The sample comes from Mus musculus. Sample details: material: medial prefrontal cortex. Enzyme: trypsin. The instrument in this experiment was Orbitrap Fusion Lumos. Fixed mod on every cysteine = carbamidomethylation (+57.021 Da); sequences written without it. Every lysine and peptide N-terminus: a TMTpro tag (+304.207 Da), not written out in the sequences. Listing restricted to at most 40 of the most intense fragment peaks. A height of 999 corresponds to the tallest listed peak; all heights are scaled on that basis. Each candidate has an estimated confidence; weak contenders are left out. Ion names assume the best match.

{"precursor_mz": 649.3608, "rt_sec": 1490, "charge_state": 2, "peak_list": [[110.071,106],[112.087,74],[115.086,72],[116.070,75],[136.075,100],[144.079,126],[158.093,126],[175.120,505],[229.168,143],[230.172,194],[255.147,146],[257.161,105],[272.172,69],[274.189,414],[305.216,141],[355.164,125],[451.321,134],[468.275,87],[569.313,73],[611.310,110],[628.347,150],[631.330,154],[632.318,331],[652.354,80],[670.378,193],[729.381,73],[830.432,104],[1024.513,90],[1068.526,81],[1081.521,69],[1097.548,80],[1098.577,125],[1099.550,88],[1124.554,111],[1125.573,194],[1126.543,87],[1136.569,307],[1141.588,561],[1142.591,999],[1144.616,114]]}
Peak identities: [(112.087, "imm R-NH3"), (136.075, "imm Y"), (158.093, "y1-NH3"), (175.120, "y1"), (257.161, "y2-NH3"), (274.189, "y2"), (305.216, "intact tag"), (355.164, "int PAGE"), (468.275, "b1"), (611.310, "y6-NH3"), (628.347, "y6"), (652.354, "b3-H2O"), (670.378, "b3"), (729.381, "y7"), (830.432, "y8"), (1024.513, "b7")]
Rank 1: YTTPAGEVR, high
Modifications: only the fixed ones
Intensity explained: 36%
Source protein: Puromycin-sensitive aminopeptidase (Npepps, Q11011)
Protein positions: 165-173
Observed mass: 1296.707 Da
Stretches of unproven order: P4-E7